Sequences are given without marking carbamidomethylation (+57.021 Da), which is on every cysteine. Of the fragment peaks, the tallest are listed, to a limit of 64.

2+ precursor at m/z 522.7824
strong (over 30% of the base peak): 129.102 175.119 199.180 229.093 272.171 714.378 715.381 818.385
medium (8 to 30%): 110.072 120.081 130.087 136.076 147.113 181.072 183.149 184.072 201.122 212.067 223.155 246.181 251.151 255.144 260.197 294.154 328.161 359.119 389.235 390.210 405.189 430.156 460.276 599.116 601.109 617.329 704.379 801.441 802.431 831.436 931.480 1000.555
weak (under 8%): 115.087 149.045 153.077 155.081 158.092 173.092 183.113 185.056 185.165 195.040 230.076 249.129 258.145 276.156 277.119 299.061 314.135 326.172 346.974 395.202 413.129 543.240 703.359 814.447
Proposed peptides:
* LIDNEALEK [very high, 99%]
Mods: none | Precursor error: +0.3 ppm | Matched intensity: 24% | Backbone bonds with an ion: 7 of 8 | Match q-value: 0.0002 | Protein: Activating signal cointegrator 1 complex subunit 1 (551376, A0A7M7R899) | Residues: 245-253 | Species: Apis mellifera | Neutral mass: 1043.550 Da
Peaks accounted for: 147.113: y1 | 276.156: y2 | 389.235: y3 | 460.276: y4 | 703.359: y6 | 818.385: y7 | 931.480: y8 | 129.102: y1-H2O | 130.087: y1-NH3 | 258.145: y2-H2O | 199.180: a2

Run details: Species of origin: Apis mellifera. Digest: trypsin. Acquisition instrument: Q Exactive.